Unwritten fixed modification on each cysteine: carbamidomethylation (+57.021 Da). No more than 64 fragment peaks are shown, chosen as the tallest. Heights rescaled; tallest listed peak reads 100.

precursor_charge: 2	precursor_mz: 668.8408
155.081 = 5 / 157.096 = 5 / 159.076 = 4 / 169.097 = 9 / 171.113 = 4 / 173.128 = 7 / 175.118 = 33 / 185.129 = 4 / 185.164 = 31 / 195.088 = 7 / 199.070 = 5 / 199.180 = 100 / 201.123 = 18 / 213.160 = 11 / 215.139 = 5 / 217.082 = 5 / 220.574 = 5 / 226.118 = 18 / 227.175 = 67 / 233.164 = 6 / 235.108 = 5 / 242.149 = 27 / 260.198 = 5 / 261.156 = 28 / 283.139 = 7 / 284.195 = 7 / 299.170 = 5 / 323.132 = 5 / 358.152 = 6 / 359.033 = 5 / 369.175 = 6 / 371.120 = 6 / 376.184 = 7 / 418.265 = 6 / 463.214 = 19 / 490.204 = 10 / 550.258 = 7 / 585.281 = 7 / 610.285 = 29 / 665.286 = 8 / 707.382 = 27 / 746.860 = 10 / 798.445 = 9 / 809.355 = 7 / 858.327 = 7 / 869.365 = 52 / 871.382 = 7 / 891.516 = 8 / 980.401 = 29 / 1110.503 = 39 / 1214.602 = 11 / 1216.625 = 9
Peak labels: a2 199.180; b2 227.175; int(FS) 235.108; int(LQ) 242.149; y2 261.156; int(LQG) 299.170; y3 376.184; y4 463.214; y9-H2O++ 490.204; y5 610.285; y8 869.365; y9-NH3 980.401; y10 1110.503
Call: IILQGSDFSDNK
Reliability: 0.99
Modifications: none
Formula: C58H93N15O21
Monoisotopic mass: 1335.6670 Da
Precursor mass error: +0.0 ppm
Backbone bonds with an ion: 6 of 11

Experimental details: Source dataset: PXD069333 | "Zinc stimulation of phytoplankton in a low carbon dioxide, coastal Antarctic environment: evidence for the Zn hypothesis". Shipboard incubation experiments with natural coastal Antarctic phytoplankton communities tested whether zinc, iron and vitamin B12 limit growth. Seawater was amended with iron, zinc, B12, combinations, or the iron chelator desferrioxamine B, and the biomass was analysed by metaproteomics to detect zinc and iron stress proteins. The peptides come from proteins digested with trypsin. MS/MS acquired on Orbitrap Fusion.